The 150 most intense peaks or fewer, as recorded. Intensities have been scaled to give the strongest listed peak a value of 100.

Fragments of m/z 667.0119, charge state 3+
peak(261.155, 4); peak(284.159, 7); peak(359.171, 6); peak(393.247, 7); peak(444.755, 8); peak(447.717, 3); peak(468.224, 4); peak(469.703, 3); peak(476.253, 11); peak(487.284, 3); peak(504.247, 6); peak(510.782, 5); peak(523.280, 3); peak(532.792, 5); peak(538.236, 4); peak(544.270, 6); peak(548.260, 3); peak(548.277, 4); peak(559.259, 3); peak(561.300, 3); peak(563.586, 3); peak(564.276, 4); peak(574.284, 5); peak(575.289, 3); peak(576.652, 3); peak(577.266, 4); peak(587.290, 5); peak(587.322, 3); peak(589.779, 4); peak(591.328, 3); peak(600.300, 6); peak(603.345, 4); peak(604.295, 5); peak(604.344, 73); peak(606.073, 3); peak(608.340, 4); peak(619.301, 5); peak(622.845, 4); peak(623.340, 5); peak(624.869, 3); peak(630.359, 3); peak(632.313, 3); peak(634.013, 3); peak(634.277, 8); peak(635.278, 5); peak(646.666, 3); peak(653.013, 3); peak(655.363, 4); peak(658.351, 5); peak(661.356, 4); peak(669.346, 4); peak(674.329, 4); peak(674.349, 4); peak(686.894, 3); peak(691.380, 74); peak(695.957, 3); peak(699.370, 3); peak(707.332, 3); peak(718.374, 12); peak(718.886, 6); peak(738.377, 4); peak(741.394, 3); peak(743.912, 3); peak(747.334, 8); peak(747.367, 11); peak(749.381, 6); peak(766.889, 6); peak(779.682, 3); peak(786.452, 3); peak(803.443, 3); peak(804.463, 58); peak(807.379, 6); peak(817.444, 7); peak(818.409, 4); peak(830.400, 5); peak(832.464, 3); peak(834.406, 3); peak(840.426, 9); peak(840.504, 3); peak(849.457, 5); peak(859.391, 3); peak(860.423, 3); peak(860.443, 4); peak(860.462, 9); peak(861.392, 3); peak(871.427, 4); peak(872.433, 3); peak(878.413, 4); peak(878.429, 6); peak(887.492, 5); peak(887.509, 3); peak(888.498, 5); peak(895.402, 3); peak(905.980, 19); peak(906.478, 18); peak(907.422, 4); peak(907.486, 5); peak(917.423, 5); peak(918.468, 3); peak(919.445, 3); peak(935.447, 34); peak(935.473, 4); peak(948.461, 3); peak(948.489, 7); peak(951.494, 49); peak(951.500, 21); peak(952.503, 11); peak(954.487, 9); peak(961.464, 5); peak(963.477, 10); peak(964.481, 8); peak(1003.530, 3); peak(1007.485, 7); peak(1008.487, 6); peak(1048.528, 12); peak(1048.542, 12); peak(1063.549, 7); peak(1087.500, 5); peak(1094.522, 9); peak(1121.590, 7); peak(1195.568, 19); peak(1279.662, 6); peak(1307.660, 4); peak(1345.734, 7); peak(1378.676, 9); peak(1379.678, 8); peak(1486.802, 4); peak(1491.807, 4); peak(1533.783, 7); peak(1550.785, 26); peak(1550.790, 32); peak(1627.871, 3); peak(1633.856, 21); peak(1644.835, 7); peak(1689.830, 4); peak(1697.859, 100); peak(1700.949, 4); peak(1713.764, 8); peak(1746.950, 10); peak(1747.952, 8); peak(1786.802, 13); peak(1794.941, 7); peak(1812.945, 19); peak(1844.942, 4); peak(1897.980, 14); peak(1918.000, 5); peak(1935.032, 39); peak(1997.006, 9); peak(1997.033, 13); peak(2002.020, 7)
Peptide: TSIFDKDAGIM[Oxidation]LSPNFVK - very high
Modified residues: oxidation on M11; Monoisotopic mass: 1998.0132 Da; Precursor error: +0.3 ppm; Share of listed intensity explained: 53%; Bond coverage: 14 of 17; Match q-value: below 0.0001; Protein's organism: Chryseobacterium nematophagum; Order not shown by the fragments: P14-N15, F16-K18
Peak identities: [(393.247, "y_3"), (604.344, "y_5"), (691.380, "y_6"), (804.463, "y_7"), (951.494, "y_8"), (476.253, "y_8^2"), (532.792, "y_9^2"), (1121.590, "y_10"), (561.300, "y_10^2"), (1307.660, "y_12"), (718.374, "y_13^2"), (1550.790, "y_14"), (1697.859, "y_15"), (905.980, "y_16^2"), (1897.980, "y_17"), (564.276, "b_5"), (807.379, "b_7"), (878.429, "b_8"), (935.447, "b_9"), (468.224, "b_9^2"), (1048.528, "b_10"), (1195.568, "b_11"), (587.322, "y_5-NH3"), (786.452, "y_7-H2O"), (1533.783, "y_14-NH3"), (766.889, "y_14-H2O^2"), (1633.856, "y_15-CH4SO"), (840.426, "y_15-H2O^2"), (1746.950, "y_16-CH4SO"), (284.159, "b_3-H2O"), (674.349, "b_6-H2O"), (860.423, "b_8-H2O"), (861.392, "b_8-NH3"), (917.423, "b_9-H2O"), (589.779, "b_11-NH3^2"), (1378.676, "b_13-NH3"), (359.171, "internal PNF"), (906.478, "y_16^2 M+1"), (952.503, "y_8 M+1"), (1379.678, "b_13-NH3 M+1"), (1747.952, "y_16-CH4SO M+1")]

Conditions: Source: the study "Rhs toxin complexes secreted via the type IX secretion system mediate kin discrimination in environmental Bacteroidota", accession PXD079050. Sample source (organism): Chryseobacterium nematophagum. Experimental condition: material: culture supernatant (secreted proteins); genotype: wild type; time: overnight culture; extract: TCA precipitation. Peptides were generated by digestion with trypsin. MS instrument: timsTOF HT.